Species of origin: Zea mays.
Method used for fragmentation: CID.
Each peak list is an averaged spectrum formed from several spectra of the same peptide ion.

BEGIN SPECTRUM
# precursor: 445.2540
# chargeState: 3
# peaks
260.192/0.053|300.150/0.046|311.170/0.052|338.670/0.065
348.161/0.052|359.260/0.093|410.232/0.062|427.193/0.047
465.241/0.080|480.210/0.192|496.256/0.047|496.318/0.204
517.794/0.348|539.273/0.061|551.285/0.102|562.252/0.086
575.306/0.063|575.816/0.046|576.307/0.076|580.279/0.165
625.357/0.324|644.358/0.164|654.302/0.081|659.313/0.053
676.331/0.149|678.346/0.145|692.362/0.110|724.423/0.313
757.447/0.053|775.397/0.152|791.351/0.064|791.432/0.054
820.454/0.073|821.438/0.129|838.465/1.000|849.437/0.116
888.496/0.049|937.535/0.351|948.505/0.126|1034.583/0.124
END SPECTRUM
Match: IADPVNVEHVLK
Assignment confidence: secure, 99%
Alternatives: none
Molecular formula: C60H100N16O18; Calculated mass: 1332.7402 Da; Share of listed intensity explained: 68%; Stretches of unproven order: I1-A2, L11-K12
Marked peaks: 260.192 y2+, 300.150 b3+, 311.170 PVN internal, 359.260 y3+, 410.232 PVNV internal, 465.241 VEHV internal, 480.210 NVEH internal, 496.318 y4+, 517.794 y9++, 539.273 PVNVE internal, 575.306 y10++, 575.816 y10++ iso1, 625.357 y5+, 676.331 PVNVEH internal, 724.423 y6+, 820.454 y7-H2O+, 821.438 y7-NH3+, 838.465 y7+, 937.535 y8+, 1034.583 y9+